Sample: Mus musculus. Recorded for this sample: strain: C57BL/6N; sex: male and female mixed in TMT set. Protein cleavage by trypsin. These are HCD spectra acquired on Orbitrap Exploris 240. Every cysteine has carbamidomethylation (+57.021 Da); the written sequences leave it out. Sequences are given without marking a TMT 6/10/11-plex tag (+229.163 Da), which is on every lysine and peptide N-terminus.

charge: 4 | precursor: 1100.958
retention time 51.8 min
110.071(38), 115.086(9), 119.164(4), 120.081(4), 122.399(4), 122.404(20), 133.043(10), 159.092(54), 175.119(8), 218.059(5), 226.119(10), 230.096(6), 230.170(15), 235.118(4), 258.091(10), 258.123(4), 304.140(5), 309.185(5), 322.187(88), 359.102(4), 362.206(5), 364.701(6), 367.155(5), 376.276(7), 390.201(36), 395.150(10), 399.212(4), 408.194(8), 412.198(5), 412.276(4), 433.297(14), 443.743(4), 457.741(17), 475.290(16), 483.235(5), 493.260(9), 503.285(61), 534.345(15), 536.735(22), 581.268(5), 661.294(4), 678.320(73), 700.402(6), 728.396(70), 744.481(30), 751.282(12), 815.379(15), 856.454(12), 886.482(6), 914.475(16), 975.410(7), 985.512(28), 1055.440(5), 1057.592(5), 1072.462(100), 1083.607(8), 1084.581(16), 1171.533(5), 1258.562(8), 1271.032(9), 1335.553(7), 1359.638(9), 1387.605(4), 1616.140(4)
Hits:
1. CIPQWAVCNGFDDCRDNSDEQGCESVPCHPSGDFR - fairly high, 90%
PTMs: only the fixed ones
Share of listed intensity explained: 77%
Backbone bonds with an ion: 16 of 34
Protein: Low-density lipoprotein receptor-related protein 2 (Lrp2, A2ARV4)
Location: 3694-3728
Neutral mass: 4399.803 Da
Residues whose order the peaks leave open: P3-Q4, C8-C23, S31-D33
Assignments: 110.071: imm(H); 120.081: imm(F); 133.043: imm(C(cam)); 159.092: imm(W); 175.119: y1; 218.059: internal GC; 226.119: internal PQ; 230.096: internal PC-CO; 230.170: intact tag; 235.118: internal HP; 258.091: internal PC; 258.123: internal WA; 322.187: y2; 362.206: a1; 390.201: b1; 395.150: internal PCH; 408.194: y7(2+); 412.198: internal PQW; 475.290: a2; 483.235: internal PQWA; 503.285: b2; 536.735: y9(2+); 581.268: y5; 661.294: y6-NH3; 678.320: y6; 700.402: a4; 728.396: b4; 815.379: y7; 886.482: a5; 914.475: b5; 975.410: y8; 985.512: b6; 1055.440: y9-NH3; 1072.462: y9; 1084.581: b7; 1171.533: y10; 1258.562: y11; 1387.605: y12